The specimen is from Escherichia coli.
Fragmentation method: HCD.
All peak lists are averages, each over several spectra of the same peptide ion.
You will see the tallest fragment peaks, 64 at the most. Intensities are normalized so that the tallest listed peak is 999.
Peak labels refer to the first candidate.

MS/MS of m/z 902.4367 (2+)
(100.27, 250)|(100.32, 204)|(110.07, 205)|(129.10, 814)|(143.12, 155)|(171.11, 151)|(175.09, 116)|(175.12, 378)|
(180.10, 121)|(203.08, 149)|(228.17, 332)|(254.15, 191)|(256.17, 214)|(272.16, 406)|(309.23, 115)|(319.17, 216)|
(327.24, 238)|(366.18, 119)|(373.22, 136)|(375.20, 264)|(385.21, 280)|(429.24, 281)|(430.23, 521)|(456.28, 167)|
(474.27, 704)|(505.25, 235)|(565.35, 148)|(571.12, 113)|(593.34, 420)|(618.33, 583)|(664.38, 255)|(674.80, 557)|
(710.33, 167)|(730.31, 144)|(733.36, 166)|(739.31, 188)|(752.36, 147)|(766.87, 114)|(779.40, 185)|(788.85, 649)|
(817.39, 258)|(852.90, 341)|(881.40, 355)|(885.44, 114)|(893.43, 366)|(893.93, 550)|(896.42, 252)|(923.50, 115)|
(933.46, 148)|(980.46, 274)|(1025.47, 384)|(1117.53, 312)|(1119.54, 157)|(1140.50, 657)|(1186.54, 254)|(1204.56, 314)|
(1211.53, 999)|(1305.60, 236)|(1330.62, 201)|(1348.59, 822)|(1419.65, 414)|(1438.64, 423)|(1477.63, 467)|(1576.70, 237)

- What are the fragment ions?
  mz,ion
110.07,H immonium
175.12,y1
228.17,b2
309.23,b3-H2O
319.17,y3
327.24,b3
366.18,int(VEH)
456.28,b4
505.25,y4
565.35,a5
593.34,b5
618.33,y5
664.38,b6
674.80,y11++
730.31,y12-H2O++
733.36,y6
739.31,y12++
779.40,b7
788.85,y13++
852.90,y14++
893.43,prec-H2O++
893.93,prec-H2O++ isotope
896.42,y7
1025.47,y8
1140.50,y9
1186.54,b10
1211.53,y10
1348.59,y11
1477.63,y12
1576.70,y13

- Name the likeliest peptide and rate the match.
  VKVEHADEYDLWGSR
Assignment confidence: secure

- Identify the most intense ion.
  The ion observed at m/z 1211.53 is y10. It represents the last 10 residues (ADEYDLWGSR), charge 1+.